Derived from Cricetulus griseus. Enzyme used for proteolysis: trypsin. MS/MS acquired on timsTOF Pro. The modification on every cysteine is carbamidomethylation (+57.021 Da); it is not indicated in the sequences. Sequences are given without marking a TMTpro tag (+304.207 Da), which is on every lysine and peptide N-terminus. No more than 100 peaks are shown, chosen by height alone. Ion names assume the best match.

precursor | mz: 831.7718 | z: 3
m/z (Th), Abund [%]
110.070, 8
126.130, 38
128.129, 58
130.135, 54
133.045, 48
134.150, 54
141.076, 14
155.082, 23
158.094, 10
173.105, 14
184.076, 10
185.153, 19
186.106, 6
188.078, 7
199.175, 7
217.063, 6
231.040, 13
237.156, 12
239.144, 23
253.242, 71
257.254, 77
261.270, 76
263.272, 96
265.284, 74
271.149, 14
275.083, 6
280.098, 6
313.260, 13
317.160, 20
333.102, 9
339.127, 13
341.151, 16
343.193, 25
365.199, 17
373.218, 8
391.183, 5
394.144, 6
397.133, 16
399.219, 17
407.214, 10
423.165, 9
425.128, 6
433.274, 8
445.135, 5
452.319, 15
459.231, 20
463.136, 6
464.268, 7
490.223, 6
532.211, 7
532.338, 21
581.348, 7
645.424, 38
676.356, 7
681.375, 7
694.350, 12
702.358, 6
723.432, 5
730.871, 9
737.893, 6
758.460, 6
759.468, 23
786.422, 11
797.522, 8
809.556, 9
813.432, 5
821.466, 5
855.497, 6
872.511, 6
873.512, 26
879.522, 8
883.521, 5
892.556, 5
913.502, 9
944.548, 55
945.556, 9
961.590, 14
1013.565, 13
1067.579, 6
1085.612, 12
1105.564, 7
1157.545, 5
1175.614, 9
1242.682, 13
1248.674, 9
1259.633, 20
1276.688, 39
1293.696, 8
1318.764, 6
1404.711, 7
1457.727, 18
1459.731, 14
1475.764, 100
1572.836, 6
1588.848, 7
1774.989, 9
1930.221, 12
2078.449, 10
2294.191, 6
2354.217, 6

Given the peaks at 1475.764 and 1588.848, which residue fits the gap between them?
Peak-to-peak difference 113.084; matches leucine or isoleucine (L/I), residue mass 113.084.

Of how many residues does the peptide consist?
20 residues in total.

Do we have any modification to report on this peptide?
The answer is no.

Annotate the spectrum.
280.098 y(2) +CT, 394.144 y(3) +N, 433.274 b(1) +Q, 532.338 b(2) +V, 645.424 b(3) +I, 759.468 b(4) +N, 873.512 b(5) +N, 944.548 b(6) +A, 1175.614 b(8) +CA, 1404.711 b(10) +TQ, 1475.764 b(11) +A, 1588.848 b(12) +I, 702.358 y(6)-NH3, 855.497 b(5)-H2O, 1259.633 b(9)-NH3, 1457.727 b(11)-H2O, 126.130 reporter, 128.129 reporter, 130.135 reporter, 134.150 reporter, 945.556 b(6) 13C

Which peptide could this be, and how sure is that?
QVINNACATQAIVSVLLNCT - 99%

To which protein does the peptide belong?
Ubiquitin carboxyl-terminal hydrolase (Uchl5, G3HUN1), residues 82 to 101.

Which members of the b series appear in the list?
b1, b2, b3, b4, b5, b6, b8, b10, b11 and b12.

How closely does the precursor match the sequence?
m/z (calc) = 831.7757; error = -4.6 ppm.

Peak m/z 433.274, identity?
The peak at m/z 433.274 belongs to b(1), i.e. the first residue (Q), charge 1+.